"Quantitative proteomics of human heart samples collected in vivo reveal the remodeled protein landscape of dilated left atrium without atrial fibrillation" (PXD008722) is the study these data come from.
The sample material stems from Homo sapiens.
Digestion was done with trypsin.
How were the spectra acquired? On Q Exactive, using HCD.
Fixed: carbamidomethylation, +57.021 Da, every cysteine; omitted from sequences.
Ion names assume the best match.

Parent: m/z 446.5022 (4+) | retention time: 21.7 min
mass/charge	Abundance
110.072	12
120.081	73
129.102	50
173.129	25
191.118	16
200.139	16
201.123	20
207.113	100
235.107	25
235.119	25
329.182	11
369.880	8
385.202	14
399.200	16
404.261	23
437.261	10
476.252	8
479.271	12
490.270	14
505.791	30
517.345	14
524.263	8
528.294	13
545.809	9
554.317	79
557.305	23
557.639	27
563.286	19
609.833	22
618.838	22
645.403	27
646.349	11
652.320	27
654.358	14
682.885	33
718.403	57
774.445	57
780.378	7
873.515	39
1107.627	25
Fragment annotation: 404.261 (y3), 517.345 (y4), 645.403 (y5), 774.445 (y6), 873.515 (y7), 437.261 (y7^2), 505.791 (y8^2), 1107.627 (y9), 554.317 (y9^2), 369.880 (y9^3), 618.838 (y10^2), 682.885 (y11^2), 718.403 (y12^2), 479.271 (y12^3), 528.294 (y13^3), 557.305 (y14^3), 201.123 (b2), 129.102 (y1-H2O), 609.833 (y10-H2O^2), 173.129 (a2), 200.139 (internal-AK), 207.113 (internal-SF-CO), 235.107 (internal-SF), 235.119 (internal-PH), 329.182 (internal-AKE), 476.252 (internal-FAKE), 110.072 (imm H), 120.081 (imm F), 557.639 (y14^3 M+1)
Putative IDs:
* ISFAKEPHVEQITRK 0.99
Modifications: none
Precursor error: +0.5 ppm
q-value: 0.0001
From protein: Peroxynitrite isomerase THAP4 (THAP4, Q8WY91)
Protein positions: 528-542
Residues whose order the peaks leave open: T13-K15